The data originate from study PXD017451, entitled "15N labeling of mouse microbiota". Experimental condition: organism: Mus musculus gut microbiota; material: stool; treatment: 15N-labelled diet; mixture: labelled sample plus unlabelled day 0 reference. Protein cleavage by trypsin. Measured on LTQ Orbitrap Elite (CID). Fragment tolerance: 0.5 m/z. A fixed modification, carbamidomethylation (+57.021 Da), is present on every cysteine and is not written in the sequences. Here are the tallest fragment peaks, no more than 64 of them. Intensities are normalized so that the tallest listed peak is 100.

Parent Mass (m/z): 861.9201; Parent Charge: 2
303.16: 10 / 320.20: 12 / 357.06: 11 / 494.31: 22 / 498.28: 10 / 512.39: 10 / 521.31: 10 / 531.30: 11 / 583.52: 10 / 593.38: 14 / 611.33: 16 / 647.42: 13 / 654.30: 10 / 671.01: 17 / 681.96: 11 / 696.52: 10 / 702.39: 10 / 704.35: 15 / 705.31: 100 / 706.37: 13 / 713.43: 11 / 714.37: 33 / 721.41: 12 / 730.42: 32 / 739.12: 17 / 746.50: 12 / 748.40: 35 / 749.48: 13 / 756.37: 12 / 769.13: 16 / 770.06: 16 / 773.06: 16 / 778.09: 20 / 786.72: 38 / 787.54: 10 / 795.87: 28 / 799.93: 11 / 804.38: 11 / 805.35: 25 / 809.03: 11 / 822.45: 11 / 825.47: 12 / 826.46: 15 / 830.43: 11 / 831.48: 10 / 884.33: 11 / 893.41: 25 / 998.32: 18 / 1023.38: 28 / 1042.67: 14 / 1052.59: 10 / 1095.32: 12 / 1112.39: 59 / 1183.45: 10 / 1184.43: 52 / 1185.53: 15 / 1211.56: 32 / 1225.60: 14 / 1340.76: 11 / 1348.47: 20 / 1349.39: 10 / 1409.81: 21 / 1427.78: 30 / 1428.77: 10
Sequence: AILTLVNNDDRDSYN
Posterior probability: 0.99
Other candidates: none
Molecular formula: C72H115N21O28
Monoisotopic mass: 1721.8220 Da
Matched intensity: 33%
Bonds covered: 12 of 14
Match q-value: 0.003
Order taken from the database: T4-L5, Y14-N15
Peak identities:
303.16: 10 (?) / 320.20: 12 (?) / 357.06: 11 (?) / 494.31: 22 (b5-H2O+) / 498.28: 10 (y4+) / 512.39: 10 (b5+) / 521.31: 10 (?) / 531.30: 11 (?) / 583.52: 10 (a6+) / 593.38: 14 (b6-H2O+) / 611.33: 16 (b6+) / 647.42: 13 (?) / 654.30: 10 (y5+) / 671.01: 17 (?) / 681.96: 11 (?) / 696.52: 10 (?) / 702.39: 10 (?) / 704.35: 15 (?) / 705.31: 100 (?) / 706.37: 13 (?) / 713.43: 11 (y12++) / 714.37: 33 (b13++) / 721.41: 12 (?) / 730.42: 32 (?) / 739.12: 17 (?) / 746.50: 12 (?) / 748.40: 35 (?) / 749.48: 13 (?) / 756.37: 12 (?) / 769.13: 16 (y6+) / 770.06: 16 (y13++) / 773.06: 16 (?) / 778.09: 20 (?) / 786.72: 38 (?) / 787.54: 10 (?) / 795.87: 28 (?) / 799.93: 11 (?) / 804.38: 11 (?) / 805.35: 25 (?) / 809.03: 11 (?) / 822.45: 11 (b8-NH3+) / 825.47: 12 (?) / 826.46: 15 (y14++) / 830.43: 11 (?) / 831.48: 10 (?) / 884.33: 11 (y7+) / 893.41: 25 (?) / 998.32: 18 (y8+) / 1023.38: 28 (?) / 1042.67: 14 (?) / 1052.59: 10 (?) / 1095.32: 12 (y9-NH3+) / 1112.39: 59 (y9+) / 1183.45: 10 (?) / 1184.43: 52 (?) / 1185.53: 15 (?) / 1211.56: 32 (y10+) / 1225.60: 14 (b11+) / 1340.76: 11 (b12+) / 1348.47: 20 (?) / 1349.39: 10 (?) / 1409.81: 21 (?) / 1427.78: 30 (b13+) / 1428.77: 10 (b13+ isotope)